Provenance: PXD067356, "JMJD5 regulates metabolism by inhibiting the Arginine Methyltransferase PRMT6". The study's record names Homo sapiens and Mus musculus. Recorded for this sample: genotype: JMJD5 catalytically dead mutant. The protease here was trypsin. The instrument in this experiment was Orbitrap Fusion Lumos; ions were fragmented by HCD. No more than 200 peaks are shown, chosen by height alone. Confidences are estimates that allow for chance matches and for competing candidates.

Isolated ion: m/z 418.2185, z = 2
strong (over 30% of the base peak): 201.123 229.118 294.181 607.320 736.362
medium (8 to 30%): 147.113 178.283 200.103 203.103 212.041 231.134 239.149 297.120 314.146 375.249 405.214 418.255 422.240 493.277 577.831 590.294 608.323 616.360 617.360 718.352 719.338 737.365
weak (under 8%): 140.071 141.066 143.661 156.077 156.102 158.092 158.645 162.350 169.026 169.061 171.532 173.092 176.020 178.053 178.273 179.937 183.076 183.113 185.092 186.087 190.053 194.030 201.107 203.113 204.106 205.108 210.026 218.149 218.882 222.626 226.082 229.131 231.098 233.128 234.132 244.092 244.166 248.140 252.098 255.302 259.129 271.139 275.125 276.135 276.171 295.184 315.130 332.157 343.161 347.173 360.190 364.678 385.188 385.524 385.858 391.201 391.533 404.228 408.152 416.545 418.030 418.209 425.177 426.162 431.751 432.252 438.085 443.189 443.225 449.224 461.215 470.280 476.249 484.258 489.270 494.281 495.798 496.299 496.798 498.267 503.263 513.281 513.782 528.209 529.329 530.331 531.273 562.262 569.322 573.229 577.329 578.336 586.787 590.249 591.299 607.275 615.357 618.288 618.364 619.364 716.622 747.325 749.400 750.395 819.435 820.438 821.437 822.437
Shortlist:
1. VENAQFK, 0.99
Chemical formula: C37H58N10O12
Precursor error: -1.3 ppm
Matched intensity: 60%
From protein: Protein TASOR (TASOR, Q9UK61)
Precursor neutral mass: 834.422 Da
Order not fixed by the main ion series: none
Interpreted peaks: 147.113: y1, 294.181: y2, 422.240: y3, 493.277: y4, 607.320: y5, 736.362: y6, 229.118: b2, 343.161: b3, 276.171: y2-H2O, 404.228: y3-H2O, 405.214: y3-NH3, 476.249: y4-NH3, 590.294: y5-NH3, 718.352: y6-H2O, 719.338: y6-NH3, 201.123: a2, 158.092: int. NA-CO, 186.087: int. NA, 200.103: int. AQ, 226.082: int. EN-H2O, 244.092: int. EN, 248.140: int. QF-CO, 276.135: int. QF, 297.120: int. ENA-H2O, 314.146: int. NAQ, 315.130: int. ENA, 347.173: int. AQF, 443.189: int. ENAQ, 461.215: int. NAQF, 201.107: int. AQ isotope, 295.184: y2 isotope, 494.281: y4 isotope, 591.299: y5-NH3 isotope, 608.323: y5 isotope, 737.365: y6 isotope